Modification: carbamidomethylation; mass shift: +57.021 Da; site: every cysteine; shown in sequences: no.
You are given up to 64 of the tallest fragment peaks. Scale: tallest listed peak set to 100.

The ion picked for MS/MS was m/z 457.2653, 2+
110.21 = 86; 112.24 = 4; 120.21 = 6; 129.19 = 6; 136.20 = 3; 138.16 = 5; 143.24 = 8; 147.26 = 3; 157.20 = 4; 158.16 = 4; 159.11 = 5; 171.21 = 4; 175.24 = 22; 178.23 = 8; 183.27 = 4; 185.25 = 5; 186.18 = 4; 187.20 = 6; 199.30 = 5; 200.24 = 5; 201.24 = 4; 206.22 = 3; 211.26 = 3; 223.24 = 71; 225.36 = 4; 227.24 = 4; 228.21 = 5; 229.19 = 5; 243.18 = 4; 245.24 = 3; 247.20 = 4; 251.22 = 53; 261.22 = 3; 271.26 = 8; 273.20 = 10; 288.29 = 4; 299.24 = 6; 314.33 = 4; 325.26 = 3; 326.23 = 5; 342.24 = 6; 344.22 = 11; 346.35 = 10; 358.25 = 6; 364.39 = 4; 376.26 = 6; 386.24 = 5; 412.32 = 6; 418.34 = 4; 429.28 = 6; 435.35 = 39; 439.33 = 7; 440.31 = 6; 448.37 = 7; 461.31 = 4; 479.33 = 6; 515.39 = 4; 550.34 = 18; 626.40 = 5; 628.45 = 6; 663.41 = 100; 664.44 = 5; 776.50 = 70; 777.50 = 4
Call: HLLDFIR (confidence 0.80); alternatively HLLDFLR (confidence 0.20)
I/L variants: identical fragment masses.
Annotation, taking the likeliest candidate: 175.24 (y1+); 288.29 (y2+); 435.35 (y3+); 550.34 (y4+); 663.41 (y5+); 776.50 (y6+); 251.22 (b2+); 364.39 (b3+); 479.33 (b4+); 626.40 (b5+); 157.20 (y1-H2O+); 158.16 (y1-NH3+); 271.26 (y2-NH3+); 418.34 (y3-NH3+); 346.35 (b3-H2O+); 461.31 (b4-H2O+); 223.24 (a2+); 120.21 (F immonium); 664.44 (y5+ isotope); 777.50 (y6+ isotope)

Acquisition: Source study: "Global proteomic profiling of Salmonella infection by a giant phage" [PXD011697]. Sample details: organism: Salmonella enterica serovar Typhimurium; material: cells; medium: M9CA medium with glucose. The proteins were cleaved with trypsin. Run on Orbitrap Fusion Lumos. The fragment scans are low resolution (about ±0.5 m/z).